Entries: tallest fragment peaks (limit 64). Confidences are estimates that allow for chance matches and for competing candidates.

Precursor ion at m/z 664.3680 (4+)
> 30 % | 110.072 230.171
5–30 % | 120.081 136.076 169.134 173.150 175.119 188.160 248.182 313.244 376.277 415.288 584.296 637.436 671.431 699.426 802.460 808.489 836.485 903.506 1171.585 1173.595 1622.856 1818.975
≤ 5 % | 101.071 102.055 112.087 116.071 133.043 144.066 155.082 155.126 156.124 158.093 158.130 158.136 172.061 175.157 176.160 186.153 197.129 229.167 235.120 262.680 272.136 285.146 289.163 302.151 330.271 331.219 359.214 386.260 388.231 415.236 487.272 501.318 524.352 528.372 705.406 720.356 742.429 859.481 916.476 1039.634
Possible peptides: {"[+229.1629]-ALGK[+100.0160]HPVSC[+57.0215]K[+229.1629]DTPGFIVNR": "85%"}
PTMs: a TMT 6/10/11-plex tag on the N-terminus, succinylation on K4, carbamidomethylation on C9 and a TMT 6/10/11-plex tag on K10
Molecular formula: C112[13C]8H194N30[15N]2O33S
Calculated monoisotopic mass: 2653.4416 Da
Error: +0.5 ppm
Intensity explained: 62%
Bonds covered: 10 of 18
Source protein: Hydroxyacyl-coenzyme A dehydrogenase, mitochondrial (HADH, Q16836)
Position in protein: 203-221
Matched peaks:
110.072 → imm. H
112.087 → imm. R-NH3
120.081 → imm. F
133.043 → imm. C(cam)
158.093 → y(1)-NH3
175.119 → y(1)
230.171 → whole tag
272.136 → y(2)-NH3
289.163 → y(2)
302.151 → PGF internal
388.231 → y(3)
415.236 → PGFI internal
501.318 → y(4)
671.431 → a(4)
699.426 → b(4)
705.406 → y(6)
720.356 → SC[+57.0215]K[+229.1629]D internal
802.460 → y(7)
808.489 → a(5)
836.485 → b(5)
903.506 → y(8)
916.476 → PVSC[+57.0215]K[+229.1629]D internal
1622.856 → y(12)
1818.975 → y(14)

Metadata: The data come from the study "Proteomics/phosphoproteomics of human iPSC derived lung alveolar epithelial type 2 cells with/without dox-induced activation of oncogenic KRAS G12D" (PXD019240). Biological source: Homo sapiens. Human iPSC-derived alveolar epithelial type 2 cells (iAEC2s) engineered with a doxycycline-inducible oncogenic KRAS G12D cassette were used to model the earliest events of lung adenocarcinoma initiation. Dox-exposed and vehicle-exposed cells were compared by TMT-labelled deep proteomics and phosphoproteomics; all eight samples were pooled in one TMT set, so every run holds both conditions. Experimental condition: strain: iPSC line with NKX2-1 GFP and SFTPC tdTomato reporters; material: iPSC-derived alveolar epithelial type 2 cells; genotype: doxycycline-inducible KRAS G12D in AAVS1; extract: whole proteome; tmt mix: doxycycline vs vehicle. The peptides come from proteins digested with trypsin. The data come from Q Exactive HF-X. These are deconvoluted peaks, so an ion of higher charge, the precursor included, can appear at its 1+ m/z.